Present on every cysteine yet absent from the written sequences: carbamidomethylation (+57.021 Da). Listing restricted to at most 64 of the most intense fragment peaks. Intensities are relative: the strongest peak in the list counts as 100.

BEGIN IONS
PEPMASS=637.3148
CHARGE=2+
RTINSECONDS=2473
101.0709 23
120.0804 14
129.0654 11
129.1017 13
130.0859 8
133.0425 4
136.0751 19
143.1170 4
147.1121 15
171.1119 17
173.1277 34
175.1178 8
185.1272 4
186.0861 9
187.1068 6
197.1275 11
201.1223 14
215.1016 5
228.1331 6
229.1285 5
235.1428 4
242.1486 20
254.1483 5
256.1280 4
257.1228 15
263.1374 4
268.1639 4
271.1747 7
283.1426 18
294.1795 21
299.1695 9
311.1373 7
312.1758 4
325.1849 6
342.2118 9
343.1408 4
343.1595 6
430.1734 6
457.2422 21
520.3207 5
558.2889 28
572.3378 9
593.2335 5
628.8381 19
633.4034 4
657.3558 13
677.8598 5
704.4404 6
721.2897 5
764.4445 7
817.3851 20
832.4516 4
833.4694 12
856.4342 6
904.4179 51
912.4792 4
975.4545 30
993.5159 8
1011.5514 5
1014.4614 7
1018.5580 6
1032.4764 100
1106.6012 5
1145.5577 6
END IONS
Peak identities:
- 147.1121: y1 +K
- 294.1795: y2 +F
- 558.2889: y4 +TY
- 657.3558: y5 +V
- 904.4179: y7 +SC
- 975.4545: y8 +A
- 1032.4764: y9 +G
- 1145.5577: y10 +L
- 129.0654: b2 +GA
- 242.1486: b3 +L
- 299.1695: b4 +G
- 457.2422: b6 +AS
- 817.3851: b9 +CVT
- 129.1017: y1-H2O
- 130.0859: y1-NH3
- 1014.4614: y9-H2O
- 101.0709: a2
- 271.1747: a4
- 143.1170: int LG-CO
- 171.1119: int LG
- 173.1277: int VT-CO
- 185.1272: int AL
- 201.1223: int VT
- 283.1426: int YF-CO
- 311.1373: int YF
- 120.0804: imm(F)
- 133.0425: imm(C(cam))
- 136.0751: imm(Y)
Best hit: GALGASCVTYFK (prob. 99%)
Elemental formula: C57H88N14O17S
Monoisotopic mass: 1272.6173 Da
Error: -1.7 ppm
Backbone bonds with an ion: 10 of 11
From protein: Dihydropteridine reductase (LOC116299613, A0A6P8I7Z2)
Residues: 17-28
Residues the ladder does not order: G1-A2

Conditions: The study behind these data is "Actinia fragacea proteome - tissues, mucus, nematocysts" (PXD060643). This one is from Actinia fragacea. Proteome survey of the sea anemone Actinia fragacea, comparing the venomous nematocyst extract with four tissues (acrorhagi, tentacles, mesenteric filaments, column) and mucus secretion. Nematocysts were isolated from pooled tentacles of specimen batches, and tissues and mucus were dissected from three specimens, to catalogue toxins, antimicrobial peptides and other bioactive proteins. The protease here was trypsin. Instrument for these spectra: Q Exactive HF.